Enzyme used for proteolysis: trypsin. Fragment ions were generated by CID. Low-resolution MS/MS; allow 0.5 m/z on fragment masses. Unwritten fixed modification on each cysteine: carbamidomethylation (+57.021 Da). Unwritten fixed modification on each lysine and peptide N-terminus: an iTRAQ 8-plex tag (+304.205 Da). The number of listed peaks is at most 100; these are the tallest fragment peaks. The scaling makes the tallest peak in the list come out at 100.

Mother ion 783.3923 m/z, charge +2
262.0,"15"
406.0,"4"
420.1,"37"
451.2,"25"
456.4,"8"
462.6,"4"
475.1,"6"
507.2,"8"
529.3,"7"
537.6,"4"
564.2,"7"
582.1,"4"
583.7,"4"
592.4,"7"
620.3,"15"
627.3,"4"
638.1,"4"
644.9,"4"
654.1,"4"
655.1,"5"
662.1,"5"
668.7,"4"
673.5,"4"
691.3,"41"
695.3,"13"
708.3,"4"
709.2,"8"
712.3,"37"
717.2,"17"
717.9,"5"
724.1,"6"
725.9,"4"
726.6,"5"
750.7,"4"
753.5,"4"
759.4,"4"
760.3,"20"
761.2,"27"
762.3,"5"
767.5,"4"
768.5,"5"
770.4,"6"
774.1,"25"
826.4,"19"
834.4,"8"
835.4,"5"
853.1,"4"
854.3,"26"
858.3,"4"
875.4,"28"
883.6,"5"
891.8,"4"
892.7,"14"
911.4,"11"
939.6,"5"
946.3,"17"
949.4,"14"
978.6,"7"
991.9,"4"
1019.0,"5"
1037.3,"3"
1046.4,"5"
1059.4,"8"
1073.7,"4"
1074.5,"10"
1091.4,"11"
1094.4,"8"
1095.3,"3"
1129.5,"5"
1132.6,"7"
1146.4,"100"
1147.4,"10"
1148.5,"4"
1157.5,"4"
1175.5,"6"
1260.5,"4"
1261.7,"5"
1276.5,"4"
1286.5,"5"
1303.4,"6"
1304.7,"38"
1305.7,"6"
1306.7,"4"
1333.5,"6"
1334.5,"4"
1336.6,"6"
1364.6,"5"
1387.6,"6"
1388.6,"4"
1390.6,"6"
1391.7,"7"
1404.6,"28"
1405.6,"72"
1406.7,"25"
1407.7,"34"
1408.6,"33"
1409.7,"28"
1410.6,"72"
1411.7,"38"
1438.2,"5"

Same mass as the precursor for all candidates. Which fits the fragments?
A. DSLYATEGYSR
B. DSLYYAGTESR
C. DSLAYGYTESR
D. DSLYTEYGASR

Choose C, DSLAYGYTESR. b and y ions matched in the spectrum: 11 for A, 11 for B, 17 for C and 9 for D.

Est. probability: 99%
What each peak is:
1146.4	y10
691.3	b4
1304.7	b9
420.1	b1
712.3	y6
875.4	y7
854.3	b5
774.1	parent-H2O 2+
826.4	a5
946.3	y8
620.3	b3
262.0	y2
695.3	y6-NH3
911.4	b6
1147.4	y10 isotope
1074.5	b7
1059.4	y9
507.2	b2
592.4	a3
1391.7	b10
475.1	y4-NH3
1305.7	b9 isotope
1175.5	b8
1286.5	b9-H2O
655.1	y5
1157.5	b8-H2O
858.3	y7-NH3